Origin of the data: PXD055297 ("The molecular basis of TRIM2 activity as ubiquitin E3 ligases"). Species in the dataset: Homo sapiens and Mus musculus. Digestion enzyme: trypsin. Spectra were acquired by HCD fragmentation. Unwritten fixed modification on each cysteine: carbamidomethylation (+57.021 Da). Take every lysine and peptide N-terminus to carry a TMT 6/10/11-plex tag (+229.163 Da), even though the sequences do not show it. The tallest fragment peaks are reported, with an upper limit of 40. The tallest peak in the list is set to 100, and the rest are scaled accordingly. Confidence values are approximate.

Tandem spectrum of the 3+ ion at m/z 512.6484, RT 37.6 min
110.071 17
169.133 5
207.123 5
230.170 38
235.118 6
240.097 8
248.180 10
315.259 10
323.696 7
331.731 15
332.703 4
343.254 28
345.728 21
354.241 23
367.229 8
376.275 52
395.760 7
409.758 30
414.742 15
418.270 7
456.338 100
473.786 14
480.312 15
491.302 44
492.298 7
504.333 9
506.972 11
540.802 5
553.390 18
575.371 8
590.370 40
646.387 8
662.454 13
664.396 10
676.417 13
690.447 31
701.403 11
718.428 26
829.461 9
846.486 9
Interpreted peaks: b2 (456.338) | y1 (376.275) | y2 (491.302) | y3 (590.370) | tag ion (230.170) | b4 (690.447) | b5++ (409.758) | b1 (343.254) | y4 (718.428) | b4++ (345.728) | b3 (553.390) | immonium H (110.071) | y5-H2O++ (414.742) | b6++ (473.786) | a4 (662.454) | parent-NH3+++ (506.972) | y4-NH3 (701.403) | a1 (315.259) | y5-NH3 (829.461) | y5 (846.486) | int(PH) (235.118) | int(PH-CO) (207.123) | y7++ (540.802)
Interpretation: ILPHQQVDK
Match probability: 99%
Modified residues: only the fixed ones
Formula: C64[13C]8H120N16[15N]2O18
Calculated monoisotopic mass: 1534.9237 Da
Error: -0.2 ppm
Explained intensity: 77%
Backbone bonds with an ion: 8 of 8
Measured neutral mass: 1534.923 Da
Specificity: one end was not made by the enzyme
Stretches of unproven order: none